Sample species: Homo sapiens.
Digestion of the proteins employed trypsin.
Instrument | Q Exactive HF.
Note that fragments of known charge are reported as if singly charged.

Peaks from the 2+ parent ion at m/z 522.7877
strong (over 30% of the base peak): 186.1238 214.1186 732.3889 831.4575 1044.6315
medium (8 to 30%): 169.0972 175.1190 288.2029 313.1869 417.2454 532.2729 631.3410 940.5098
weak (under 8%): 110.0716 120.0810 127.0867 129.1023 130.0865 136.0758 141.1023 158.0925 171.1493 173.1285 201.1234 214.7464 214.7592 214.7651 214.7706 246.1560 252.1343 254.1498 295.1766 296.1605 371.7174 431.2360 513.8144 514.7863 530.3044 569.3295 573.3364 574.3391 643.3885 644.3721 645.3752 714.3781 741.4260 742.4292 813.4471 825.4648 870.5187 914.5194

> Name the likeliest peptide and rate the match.
1. NVVTVDELR (very strong)

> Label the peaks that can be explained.
831.4575 → y7
186.1238 → a2
732.3889 → y6
214.1186 → b2
631.3410 → y5
417.2454 → y3
175.1190 → y1
288.2029 → y2
313.1869 → b3
532.2729 → y4
201.1234 → int VT
173.1285 → int VT-CO
813.4471 → y7-H2O
296.1605 → b3-NH3
158.0925 → y1-NH3
295.1766 → b3-H2O
714.3781 → y6-H2O

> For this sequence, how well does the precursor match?
Theoretical m/z 522.7878; mass error -0.3 ppm.

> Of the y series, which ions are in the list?
y1, y2, y3, y4, y5, y6 and y7.

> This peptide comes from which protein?
Haloacid dehalogenase-like hydrolase domain-containing 5 (HDHD5, Q9BXW7), residues 153 to 161.